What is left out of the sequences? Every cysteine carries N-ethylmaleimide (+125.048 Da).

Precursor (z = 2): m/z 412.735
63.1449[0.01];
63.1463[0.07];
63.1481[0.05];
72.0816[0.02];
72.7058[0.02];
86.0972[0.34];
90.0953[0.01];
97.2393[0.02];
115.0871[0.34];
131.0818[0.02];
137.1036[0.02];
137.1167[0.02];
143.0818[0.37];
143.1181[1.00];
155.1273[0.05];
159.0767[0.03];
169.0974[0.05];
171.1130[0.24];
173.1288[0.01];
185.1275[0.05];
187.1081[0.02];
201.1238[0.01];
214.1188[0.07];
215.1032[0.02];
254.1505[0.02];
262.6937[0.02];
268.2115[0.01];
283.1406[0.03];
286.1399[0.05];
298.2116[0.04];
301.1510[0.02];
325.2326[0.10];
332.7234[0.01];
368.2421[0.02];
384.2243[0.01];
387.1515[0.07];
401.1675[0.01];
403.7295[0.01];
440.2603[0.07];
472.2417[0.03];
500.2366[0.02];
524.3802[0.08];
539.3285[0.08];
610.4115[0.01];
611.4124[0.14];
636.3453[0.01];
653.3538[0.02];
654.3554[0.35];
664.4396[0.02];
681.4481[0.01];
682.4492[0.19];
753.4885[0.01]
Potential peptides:
1. GLDVDGIK[+8.0142]	very strong, 99%
Bonds covered: 7 of 7 | Taxon: Drosophila melanogaster | Stretches of unproven order: none
Peak annotations: V immonium = 72.08, L/I immonium = 86.10, y1-H2O = 137.12, a2 = 143.12, y1 = 155.13, b2 = 171.11, int. DV-CO = 187.11, int. DV = 215.10, y2 = 268.21, b3 = 286.14, y3 = 325.23, y7 2+ = 384.22, int. DVDG = 387.15, precursor-H2O 2+ = 403.73, y4 = 440.26, a5 = 472.24, b5 = 500.24, y5 = 539.33, y6-H2O = 636.35, y6 = 654.36

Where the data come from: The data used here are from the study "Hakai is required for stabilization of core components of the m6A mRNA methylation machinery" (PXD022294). Sample: Drosophila melanogaster. Sample details: strain: S2R+; material: cells; silac mix: Hakai knockdown (heavy) vs lacZ control knockdown (light), forward. Proteins were digested with trypsin. Precursors were fragmented using HCD; instrument: Q Exactive Plus.